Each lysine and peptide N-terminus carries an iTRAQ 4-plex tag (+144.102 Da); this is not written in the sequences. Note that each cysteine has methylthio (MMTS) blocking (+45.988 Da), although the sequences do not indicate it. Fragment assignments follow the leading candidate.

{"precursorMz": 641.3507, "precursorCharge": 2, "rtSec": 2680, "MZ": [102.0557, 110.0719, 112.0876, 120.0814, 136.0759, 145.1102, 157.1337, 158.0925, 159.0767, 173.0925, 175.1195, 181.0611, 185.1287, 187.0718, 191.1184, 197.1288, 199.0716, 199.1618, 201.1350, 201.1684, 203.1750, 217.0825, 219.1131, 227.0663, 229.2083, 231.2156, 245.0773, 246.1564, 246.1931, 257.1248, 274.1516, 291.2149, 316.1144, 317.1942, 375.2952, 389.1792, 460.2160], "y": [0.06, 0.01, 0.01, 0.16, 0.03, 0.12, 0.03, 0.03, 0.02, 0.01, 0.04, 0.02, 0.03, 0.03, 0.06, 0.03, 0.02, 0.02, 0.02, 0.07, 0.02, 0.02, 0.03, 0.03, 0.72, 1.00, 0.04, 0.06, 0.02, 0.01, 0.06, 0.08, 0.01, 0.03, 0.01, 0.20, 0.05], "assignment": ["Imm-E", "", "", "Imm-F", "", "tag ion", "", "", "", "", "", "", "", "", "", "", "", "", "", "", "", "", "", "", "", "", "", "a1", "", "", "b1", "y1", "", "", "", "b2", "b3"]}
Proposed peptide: EDAIAFAEK
Assignment confidence: fairly confident
Modified residues: only the fixed ones | Formula: C52[13C]6H92N12[15N]2O18 | Calculated monoisotopic mass: 1280.6856 Da | Cleavages seen: 4 of 8 | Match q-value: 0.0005 | Protein match: NADH dehydrogenase [ubiquinone] iron-sulfur protein 4, mitochondrial (Ndufs4, Q9CXZ1) | Protein positions: 132-140 | Species: Mus musculus | Neutral mass: 1280.687 Da

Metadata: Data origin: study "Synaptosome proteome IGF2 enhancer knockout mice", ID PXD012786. This one is from Mus musculus. Sample details: strain: 129S1 background; material: striatal synaptosomes; itraq channels: wild type and Igf2 enhancer knockout striatum pools. Protease for the digest: trypsin. Instrument = Q Exactive.